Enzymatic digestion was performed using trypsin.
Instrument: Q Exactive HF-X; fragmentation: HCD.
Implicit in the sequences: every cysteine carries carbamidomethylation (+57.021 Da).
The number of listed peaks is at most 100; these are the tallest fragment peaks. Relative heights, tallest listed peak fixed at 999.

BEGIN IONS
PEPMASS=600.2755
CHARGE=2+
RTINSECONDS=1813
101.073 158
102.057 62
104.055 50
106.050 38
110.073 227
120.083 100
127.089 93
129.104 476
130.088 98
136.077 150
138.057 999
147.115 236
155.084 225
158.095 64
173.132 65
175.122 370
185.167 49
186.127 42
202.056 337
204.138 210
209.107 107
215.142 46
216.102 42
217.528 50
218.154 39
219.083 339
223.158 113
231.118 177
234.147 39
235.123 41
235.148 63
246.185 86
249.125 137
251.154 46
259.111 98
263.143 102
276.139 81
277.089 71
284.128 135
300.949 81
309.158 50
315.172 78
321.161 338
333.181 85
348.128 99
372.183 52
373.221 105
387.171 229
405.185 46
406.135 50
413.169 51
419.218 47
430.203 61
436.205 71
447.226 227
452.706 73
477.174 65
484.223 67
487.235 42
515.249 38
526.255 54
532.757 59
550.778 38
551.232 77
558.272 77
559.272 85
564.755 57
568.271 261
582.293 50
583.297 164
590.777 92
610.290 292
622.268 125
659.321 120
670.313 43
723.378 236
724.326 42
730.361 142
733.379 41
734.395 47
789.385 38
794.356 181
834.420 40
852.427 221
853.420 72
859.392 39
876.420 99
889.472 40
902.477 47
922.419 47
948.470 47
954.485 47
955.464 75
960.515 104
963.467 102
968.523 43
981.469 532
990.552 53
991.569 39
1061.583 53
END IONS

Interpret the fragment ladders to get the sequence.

Taking the precursor at m/z 600.2755 with its charge of 2+, we get a neutral mass of 1198.536 Da.

Here is the y series, read from the C-terminus and starting from water plus a proton (19.018):
y1 147.115: +128.097 = K
y2 204.138: +57.023 = G
y3 333.181: +129.043 = E
y4 447.226: +114.045 = N
y5 610.290: +163.064 = Y
y6 723.378: +113.088 = L/I
y7 852.427: +129.049 = E
y8 981.469: +129.042 = E
Mass difference, last y ion to MH+: 218.07 = possibly A + M(+15.99), or M + S (order not shown)

Reading from the N-terminal end, the b series starts at a proton (1.007):
b2 219.083: +218.076 = possibly A + M(+15.99), or M + S (order not shown)
b3 348.128: +129.045 = E
b4 477.174: +129.046 = E

Combined: <218.076>EELYNEGK. These steps give only the mass of each gap. L stands for leucine or isoleucine, which have the same mass.

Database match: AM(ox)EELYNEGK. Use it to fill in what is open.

218.076 Da is AM(ox), whose residues add up to 218.073.
The peptide's calculated mass is 1198.518 Da.

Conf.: 99%
Fragment matches: y1 (147.12), y2 (204.14), y3 (333.18), y4 (447.23), y5 (610.29), y6 (723.38), y7 (852.43), y8 (981.47), y9^2 (564.76), b2 (219.08), b3 (348.13), b4 (477.17), y1-H2O (129.10), y1-NH3 (130.09), y2-H2O (186.13), y3-H2O (315.17), y4-NH3 (430.20), y7-H2O (834.42), y8-H2O (963.47), y9-CH4SO^2 (532.76), b2-CH4SO (155.08), b3-CH4SO (284.13), b4-CH4SO (413.17), b5-CH4SO (526.26), p-CH4SO^2 (568.27), internal-EEL (372.18), internal-M(ox)EE (406.14), E immonium (102.06), M immonium (104.06), Y immonium (136.08)